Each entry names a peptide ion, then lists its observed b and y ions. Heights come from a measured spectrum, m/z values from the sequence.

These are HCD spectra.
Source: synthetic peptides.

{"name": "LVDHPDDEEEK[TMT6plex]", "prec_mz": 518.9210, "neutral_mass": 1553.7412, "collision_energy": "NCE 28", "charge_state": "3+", "ms2": [[1050.438,10.0,"b9"],[921.395,20.0,"b8"],[792.352,11.0,"b7"],[721.336,5.0,"y10++"],[671.802,15.0,"y9++"],[634.361,20.0,"y3"],[545.759,6.0,"y7++"],[525.722,5.0,"b9++"],[505.318,91.0,"y2"],[465.246,8.0,"b4"],[461.201,7.0,"b8++"],[396.680,4.0,"b7++"],[376.276,100.0,"y1"],[339.166,3.0,"b6++"],[213.160,18.0,"b2"]]}

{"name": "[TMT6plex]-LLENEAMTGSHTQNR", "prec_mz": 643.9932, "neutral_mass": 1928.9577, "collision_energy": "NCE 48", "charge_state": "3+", "ms2": [[1102.506,2.0,"y10"],[1031.469,6.0,"y9"],[900.428,13.0,"y8"],[899.504,14.0,"b6"],[828.466,49.0,"b5"],[799.381,15.0,"y7"],[742.359,7.0,"y6"],[699.424,88.0,"b4"],[655.327,7.0,"y5"],[585.381,92.0,"b3"],[518.268,38.0,"y4"],[456.338,82.0,"b2"],[417.220,14.0,"y3"],[400.194,9.0,"y7++"],[343.254,100.0,"b1"],[328.167,4.0,"y5++"],[289.162,9.0,"y2"],[175.119,24.0,"y1"]]}

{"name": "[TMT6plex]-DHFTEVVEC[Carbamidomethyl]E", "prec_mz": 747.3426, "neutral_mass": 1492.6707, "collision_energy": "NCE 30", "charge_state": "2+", "ms2": [[1186.594,20.0,"b8"],[1057.552,22.0,"b7"],[958.483,42.0,"b6"],[859.415,42.0,"b5"],[730.372,8.0,"b4"],[629.324,15.0,"b3"],[593.801,17.0,"b8++"],[536.202,3.0,"y4"],[529.279,15.0,"b7++"],[482.256,13.0,"b2"],[479.745,74.0,"b6++"],[437.134,6.0,"y3"],[430.211,100.0,"b5++"],[345.197,26.0,"b1"],[308.091,55.0,"y2"],[148.060,15.0,"y1"]]}

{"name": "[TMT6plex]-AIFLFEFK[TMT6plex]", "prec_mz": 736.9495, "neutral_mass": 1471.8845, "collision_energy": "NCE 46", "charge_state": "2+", "ms2": [[1059.608,2.0,"y6"],[950.555,3.0,"b6"],[912.539,3.0,"y5"],[821.512,6.0,"b5"],[799.455,8.0,"y4"],[674.444,20.0,"b4"],[652.387,8.0,"y3"],[561.360,53.0,"b3"],[523.344,19.0,"y2"],[414.291,62.0,"b2"],[376.276,20.0,"y1"],[301.207,100.0,"b1"]]}

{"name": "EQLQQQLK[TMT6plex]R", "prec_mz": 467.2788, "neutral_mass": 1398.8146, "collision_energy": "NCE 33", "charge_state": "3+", "ms2": [[635.893,5.0,"y8++"],[571.864,100.0,"y7++"],[515.322,79.0,"y6++"],[451.293,59.0,"y5++"],[387.263,19.0,"y4++"],[323.234,9.0,"y3++"],[266.692,4.0,"y2++"],[258.108,5.0,"b2"],[175.119,6.0,"y1"]]}

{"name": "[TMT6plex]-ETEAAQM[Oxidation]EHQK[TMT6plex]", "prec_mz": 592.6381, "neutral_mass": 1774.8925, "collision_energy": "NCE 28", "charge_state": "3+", "ms2": [[859.436,40.0,"b6"],[731.377,40.0,"b5"],[700.819,40.0,"b10++"],[660.340,20.0,"b4"],[641.393,40.0,"y3"],[636.790,60.0,"b9++"],[504.334,100.0,"y2"],[459.239,20.0,"y5++"],[376.276,60.0,"y1"],[321.200,60.0,"y3++"]]}

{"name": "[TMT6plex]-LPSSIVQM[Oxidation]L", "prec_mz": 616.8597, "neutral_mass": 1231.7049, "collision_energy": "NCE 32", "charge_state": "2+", "ms2": [[1101.618,1.0,"b8"],[954.582,38.0,"b7"],[826.524,72.0,"b6"],[727.455,100.0,"b5"],[614.371,42.0,"b4"],[527.339,3.0,"b3"],[506.264,3.0,"y4"],[407.196,12.0,"y3"],[343.254,26.0,"b1"],[279.137,49.0,"y2"],[132.102,3.0,"y1"]]}

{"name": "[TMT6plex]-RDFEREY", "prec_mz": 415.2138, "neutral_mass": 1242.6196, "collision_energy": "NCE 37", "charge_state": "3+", "ms2": [[858.363,16.0,"y6"],[777.409,15.0,"b4"],[743.336,39.0,"y5"],[596.267,42.0,"y4"],[531.780,7.0,"b6++"],[467.225,40.0,"y3"],[389.208,57.0,"b4++"],[386.271,7.0,"b1"],[324.687,16.0,"b3++"],[251.153,100.0,"b2++"],[193.639,43.0,"b1++"],[182.081,43.0,"y1"]]}

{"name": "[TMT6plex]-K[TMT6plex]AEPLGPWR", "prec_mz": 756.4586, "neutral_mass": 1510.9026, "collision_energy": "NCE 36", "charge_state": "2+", "ms2": [[1337.798,42.0,"b8"],[1054.666,23.0,"b6"],[997.645,21.0,"b5"],[925.489,29.0,"y8"],[884.561,7.0,"b4"],[854.452,9.0,"y7"],[787.508,73.0,"b3"],[725.409,100.0,"y6"],[669.403,19.0,"b8++"],[658.465,16.0,"b2"],[587.428,31.0,"b1"],[576.363,8.0,"b7++"],[527.837,22.0,"b6++"],[515.273,14.0,"y4"],[499.326,16.0,"b5++"],[458.251,6.0,"y3"],[442.784,13.0,"b4++"],[175.119,66.0,"y1"]]}

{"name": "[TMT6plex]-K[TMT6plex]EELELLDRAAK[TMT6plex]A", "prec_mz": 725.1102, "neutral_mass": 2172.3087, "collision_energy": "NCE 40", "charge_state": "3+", "ms2": [[1428.835,26.4,"b8"],[1313.808,5.6,"b7"],[1215.726,5.6,"y9"],[1200.724,9.7,"b6"],[1087.640,25.0,"b5"],[973.599,29.2,"y7"],[958.597,19.4,"b4"],[864.009,5.6,"b11++"],[860.515,4.2,"y6"],[792.972,16.7,"b9++"],[745.488,31.9,"y5"],[714.921,30.6,"b8++"],[657.408,11.1,"b7++"],[608.367,19.4,"y9++"],[600.866,22.2,"b6++"],[589.387,47.2,"y4"],[544.324,61.1,"b5++"],[543.845,51.4,"y8++"],[518.350,33.3,"y3"],[487.303,4.2,"y7++"],[479.802,16.7,"b4++"],[447.313,30.6,"y2"],[430.761,8.3,"y6++"],[373.248,100.0,"y5++"]]}

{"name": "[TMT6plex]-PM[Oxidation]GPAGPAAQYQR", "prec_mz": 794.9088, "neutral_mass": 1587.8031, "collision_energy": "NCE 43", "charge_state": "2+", "ms2": [[1115.559,48.0,"y11"],[1058.538,37.0,"y10"],[995.518,6.0,"b9"],[961.485,11.0,"y9"],[924.481,9.0,"b8"],[890.448,31.0,"y8"],[833.426,27.0,"y7"],[756.391,51.0,"b6"],[736.374,3.0,"y6"],[699.370,12.0,"b5"],[665.337,14.0,"y5"],[594.299,16.0,"y4"],[531.280,14.0,"b3"],[474.258,13.0,"b2"],[466.241,20.0,"y3"],[327.223,6.0,"b1"],[303.178,14.0,"y2"],[175.119,100.0,"y1"]]}

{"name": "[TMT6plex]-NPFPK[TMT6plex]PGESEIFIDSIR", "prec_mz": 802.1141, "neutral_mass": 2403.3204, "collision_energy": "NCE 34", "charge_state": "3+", "ms2": [[1817.001,1.0,"y14"],[1362.690,24.0,"y12"],[1265.637,2.0,"y11"],[1208.616,1.0,"y10"],[1079.573,10.0,"y9"],[1059.070,5.0,"b15++"],[1042.645,3.0,"b5"],[1031.065,37.0,"y16++"],[1015.554,30.0,"b14++"],[992.541,3.0,"y8"],[982.538,5.0,"y15++"],[958.040,3.0,"b13++"],[909.004,43.0,"y14++"],[901.498,15.0,"b12++"],[863.499,7.0,"y7"],[860.478,2.0,"y13++"],[827.964,19.0,"b11++"],[771.422,22.0,"b10++"],[750.414,9.0,"y6"],[706.901,4.0,"b9++"],[681.849,3.0,"y12++"],[663.385,15.0,"b8++"],[603.346,3.0,"y5"],[598.863,3.0,"b7++"],[588.334,26.0,"b3"],[570.352,1.0,"b6++"],[521.826,66.0,"b5++"],[490.262,5.0,"y4"],[441.266,7.0,"b2"],[375.235,88.0,"y3"],[344.213,100.0,"b1"],[288.203,4.0,"y2"],[175.119,32.0,"y1"]]}